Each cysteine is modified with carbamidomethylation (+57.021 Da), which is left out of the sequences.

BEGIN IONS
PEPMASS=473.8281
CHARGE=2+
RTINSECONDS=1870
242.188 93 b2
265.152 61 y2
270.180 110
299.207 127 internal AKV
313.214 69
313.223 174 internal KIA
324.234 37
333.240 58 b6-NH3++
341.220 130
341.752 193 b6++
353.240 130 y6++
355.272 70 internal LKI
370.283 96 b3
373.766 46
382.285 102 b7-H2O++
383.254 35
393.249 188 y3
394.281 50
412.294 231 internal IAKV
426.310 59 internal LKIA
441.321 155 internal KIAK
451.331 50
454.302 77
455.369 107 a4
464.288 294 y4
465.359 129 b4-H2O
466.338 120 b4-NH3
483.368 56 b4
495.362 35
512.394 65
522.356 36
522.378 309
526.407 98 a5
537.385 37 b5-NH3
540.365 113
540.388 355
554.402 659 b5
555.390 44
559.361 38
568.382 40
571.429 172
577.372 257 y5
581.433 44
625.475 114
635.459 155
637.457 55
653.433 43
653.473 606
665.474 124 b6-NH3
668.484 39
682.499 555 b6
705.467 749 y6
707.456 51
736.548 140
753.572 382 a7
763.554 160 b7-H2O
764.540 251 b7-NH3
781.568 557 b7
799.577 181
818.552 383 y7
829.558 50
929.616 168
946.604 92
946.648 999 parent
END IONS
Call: KLKIAKVF
Conf.: 99%
PTMs: none
Molecular formula: C47H83N11O9
Mass error: +4.4 ppm
Share of listed intensity explained: 68%
Protein's organism: Bos taurus
Observed mass: 945.642 Da
Cleavage: one end was not made by the enzyme

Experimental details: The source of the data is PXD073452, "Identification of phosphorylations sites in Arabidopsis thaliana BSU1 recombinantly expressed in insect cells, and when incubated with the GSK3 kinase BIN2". The specimen is from Arabidopsis thaliana. The peptides result from digestion with chymotrypsin.